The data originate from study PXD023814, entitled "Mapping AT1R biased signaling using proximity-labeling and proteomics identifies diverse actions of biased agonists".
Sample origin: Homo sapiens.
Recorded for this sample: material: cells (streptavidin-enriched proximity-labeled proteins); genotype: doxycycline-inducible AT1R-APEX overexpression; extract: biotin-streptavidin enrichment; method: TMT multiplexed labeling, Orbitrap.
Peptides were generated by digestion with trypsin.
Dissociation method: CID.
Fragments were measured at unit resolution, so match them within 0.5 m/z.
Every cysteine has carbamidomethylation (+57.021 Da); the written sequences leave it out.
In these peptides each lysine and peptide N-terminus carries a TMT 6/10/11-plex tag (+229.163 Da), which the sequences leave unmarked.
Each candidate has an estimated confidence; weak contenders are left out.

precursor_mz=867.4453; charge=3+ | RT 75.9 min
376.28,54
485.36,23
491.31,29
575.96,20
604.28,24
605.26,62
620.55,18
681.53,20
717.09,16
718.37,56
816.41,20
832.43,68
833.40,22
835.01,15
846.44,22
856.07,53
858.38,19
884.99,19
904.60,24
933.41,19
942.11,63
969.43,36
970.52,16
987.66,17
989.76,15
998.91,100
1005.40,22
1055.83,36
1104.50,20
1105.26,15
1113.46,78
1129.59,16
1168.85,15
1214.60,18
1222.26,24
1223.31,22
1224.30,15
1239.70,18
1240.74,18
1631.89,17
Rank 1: LFDLGETYAFNMHNNLDK (0.99)
Modifications: only the fixed ones; Elemental formula: C112[13C]8H180N26[15N]2O34S; Monoisotopic mass: 2599.3147 Da; Precursor mass error: -0.2 ppm; Matched intensity: 77%; Bonds covered: 11 of 17; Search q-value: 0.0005; Source protein: Sodium bicarbonate cotransporter 3 (SLC4A7, Q9Y6M7)
Assigned peaks: y1 (376.28), y2 (491.31), y3 (604.28), y5 (832.43), y6 (969.43), y6²⁺ (485.36), y8 (1214.60), y9²⁺ (681.53), y10²⁺ (717.09), y17²⁺ (1129.59), b3 (605.26), b7 (1005.40), b9 (1239.70), b9²⁺ (620.55), b12 (1631.89), b12²⁺ (816.41), b13²⁺ (884.99), b17²⁺ (1113.46), y4 or b4 (718.37), y13-H2O²⁺ or b6 (904.60), y14²⁺ or b14²⁺ (942.11), b15²⁺ or y15²⁺ (998.91), y16²⁺ or b16²⁺ (1055.83), b17-NH3²⁺ or b17-H2O²⁺ (1104.50), y5 iso1 (833.40), y6 iso1 (970.52), b9 iso1 (1240.74)